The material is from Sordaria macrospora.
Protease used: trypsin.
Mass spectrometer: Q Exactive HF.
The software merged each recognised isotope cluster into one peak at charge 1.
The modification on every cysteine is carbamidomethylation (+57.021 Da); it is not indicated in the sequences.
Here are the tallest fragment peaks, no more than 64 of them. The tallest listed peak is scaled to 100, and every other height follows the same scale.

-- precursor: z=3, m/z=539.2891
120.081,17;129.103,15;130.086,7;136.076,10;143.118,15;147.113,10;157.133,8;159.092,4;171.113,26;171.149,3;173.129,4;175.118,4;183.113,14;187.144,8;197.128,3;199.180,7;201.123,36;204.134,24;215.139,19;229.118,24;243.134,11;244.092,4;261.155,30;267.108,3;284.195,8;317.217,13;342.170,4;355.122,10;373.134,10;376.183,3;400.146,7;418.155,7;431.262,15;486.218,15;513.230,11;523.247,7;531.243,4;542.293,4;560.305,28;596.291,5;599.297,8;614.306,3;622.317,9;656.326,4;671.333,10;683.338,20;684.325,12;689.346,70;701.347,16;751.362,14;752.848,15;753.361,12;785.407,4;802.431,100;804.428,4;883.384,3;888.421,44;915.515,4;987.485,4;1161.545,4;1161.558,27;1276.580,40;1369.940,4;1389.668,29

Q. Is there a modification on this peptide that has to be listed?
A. None to report.

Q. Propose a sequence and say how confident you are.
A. VALTDNSIIEENLGK
Confidence: very strong, 99%

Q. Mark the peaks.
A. {"129.103": "y(1)-H2O", "130.086": "y(1)-NH3", "143.118": "a(2)", "147.113": "y(1)", "171.113": "b(2)", "173.129": "internal-SI-CO", "183.113": "internal-SI-H2O", "187.144": "internal-LT-CO", "197.128": "internal-LT-H2O", "201.123": "internal-SI", "204.134": "y(2)", "215.139": "internal-LT", "243.134": "internal-IE", "244.092": "internal-EN", "284.195": "b(3)", "317.217": "y(3)", "355.122": "internal-EEN-H2O", "373.134": "internal-EEN", "418.155": "internal-TDNS", "431.262": "y(4)", "486.218": "internal-IEEN", "542.293": "y(5)-H2O", "560.305": "y(5)", "671.333": "y(6)-H2O", "683.338": "b(7)-H2O", "684.325": "b(7)-NH3", "689.346": "y(6)", "701.347": "b(7)", "785.407": "y(7)-NH3", "802.431": "y(7)", "915.515": "y(8)"}

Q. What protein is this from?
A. 60S ribosomal protein L7 (SMACR_02108, A0A8S8ZG88), residues 166 to 180.